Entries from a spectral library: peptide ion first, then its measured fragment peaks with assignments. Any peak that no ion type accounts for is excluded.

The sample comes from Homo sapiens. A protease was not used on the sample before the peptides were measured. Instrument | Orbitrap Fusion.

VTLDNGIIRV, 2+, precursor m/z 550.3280
> 86.10 <35> Imm-L/I
> 118.09 <2> y1
> 173.13 <6> a2
> 183.11 <2> b2-H2O
> 201.13 <7> b2
> 274.19 <3> y2
> 287.10 <1> internal DNG
> 387.27 <3> y3
> 491.79 <2> b9^2
> 500.80 <2> y9^2
> 557.38 <4> y5
> 671.42 <14> y6
> 786.45 <17> y7
> 899.54 <28> y8
> 1000.58 <9> y9
> 1099.66 <100> precursor
Certainty: confident